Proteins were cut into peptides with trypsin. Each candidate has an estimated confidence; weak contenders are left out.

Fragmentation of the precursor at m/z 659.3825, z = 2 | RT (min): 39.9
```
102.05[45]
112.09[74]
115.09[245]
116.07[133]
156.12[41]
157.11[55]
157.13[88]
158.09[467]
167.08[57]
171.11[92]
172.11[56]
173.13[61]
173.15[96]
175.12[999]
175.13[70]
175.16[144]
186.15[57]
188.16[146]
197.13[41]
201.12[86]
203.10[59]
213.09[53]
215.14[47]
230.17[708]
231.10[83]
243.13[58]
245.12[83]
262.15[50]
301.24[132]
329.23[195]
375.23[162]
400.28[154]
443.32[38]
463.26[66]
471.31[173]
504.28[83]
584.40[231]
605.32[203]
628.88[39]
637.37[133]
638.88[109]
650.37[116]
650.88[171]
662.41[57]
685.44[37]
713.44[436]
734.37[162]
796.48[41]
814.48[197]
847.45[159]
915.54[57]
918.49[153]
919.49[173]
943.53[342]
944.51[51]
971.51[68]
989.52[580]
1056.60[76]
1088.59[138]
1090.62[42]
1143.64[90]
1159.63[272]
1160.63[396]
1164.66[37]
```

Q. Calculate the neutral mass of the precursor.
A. It comes to 1316.750 Da, via (m/z − 1.00728) × 2.

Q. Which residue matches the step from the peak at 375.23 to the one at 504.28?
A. The residue mass of glutamate (E) is 129.04, which matches the gap of 129.05.

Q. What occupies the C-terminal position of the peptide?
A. R, arginine.

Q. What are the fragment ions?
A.
175.12,y1 +R
262.15,y2 +S
375.23,y3 +L
504.28,y4 +E
605.32,y5 +T
734.37,y6 +E
847.45,y7 +L
918.49,y8 +A
989.52,y9 +A
329.23,b1 +(tmt)-V
400.28,b2 +A
471.31,b3 +A
584.40,b4 +L
713.44,b5 +E
814.48,b6 +T
943.53,b7 +E
1056.60,b8 +L
1143.64,b9 +S
157.11,y1-H2O
158.09,y1-NH3
245.12,y2-NH3
971.51,y9-H2O
796.48,b6-H2O
301.24,a1
443.32,a3
915.54,a7
650.37,precursor-H2O²⁺
203.10,internal ET-CO
213.09,internal ET-H2O
215.14,internal LE-CO
231.10,internal ET
243.13,internal LE
102.05,immonium E
112.09,immonium R-NH3
230.17,tag ion
650.88,precursor-H2O²⁺ 13C
919.49,y8 13C

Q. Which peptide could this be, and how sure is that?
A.
1. (tmt)-VAALETELSR | 99%

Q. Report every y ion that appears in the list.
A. y1, y2, y3, y4, y5, y6, y7, y8 and y9.

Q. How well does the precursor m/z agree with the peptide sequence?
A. Referenced to the computed m/z of 659.3824, the error is +0.1 ppm.

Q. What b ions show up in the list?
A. b1, b2, b3, b4, b5, b6, b7, b8 and b9.